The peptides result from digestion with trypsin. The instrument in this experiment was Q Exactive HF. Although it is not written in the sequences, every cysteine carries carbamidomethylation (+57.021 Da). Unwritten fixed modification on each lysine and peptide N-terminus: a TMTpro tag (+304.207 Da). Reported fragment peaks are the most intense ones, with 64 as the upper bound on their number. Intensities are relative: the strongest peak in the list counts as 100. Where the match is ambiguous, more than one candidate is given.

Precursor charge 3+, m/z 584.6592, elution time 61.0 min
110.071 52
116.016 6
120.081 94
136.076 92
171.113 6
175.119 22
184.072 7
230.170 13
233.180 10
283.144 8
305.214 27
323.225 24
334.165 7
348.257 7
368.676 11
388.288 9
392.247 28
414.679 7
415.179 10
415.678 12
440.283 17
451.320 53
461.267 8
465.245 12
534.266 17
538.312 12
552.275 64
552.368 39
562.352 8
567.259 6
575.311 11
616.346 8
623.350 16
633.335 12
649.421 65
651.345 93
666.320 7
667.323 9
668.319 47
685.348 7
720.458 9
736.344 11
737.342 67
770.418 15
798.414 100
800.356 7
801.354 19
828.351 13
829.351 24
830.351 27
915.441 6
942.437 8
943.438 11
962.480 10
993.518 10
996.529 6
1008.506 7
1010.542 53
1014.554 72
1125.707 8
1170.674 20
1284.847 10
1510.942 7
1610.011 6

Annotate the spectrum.
451.320 y1; 552.368 y2; 649.421 y3; 720.458 y4; 465.245 b1; 552.275 b2; 651.345 b3; 798.414 b4; 534.266 b2-H2O; 633.335 b3-H2O; 623.350 a3; 770.418 a4; 120.081 immonium F; 136.076 immonium Y; 305.214 intact tag

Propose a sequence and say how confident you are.
CSVFYAAPTK
Estimated probability: 0.99
Close rivals: nothing close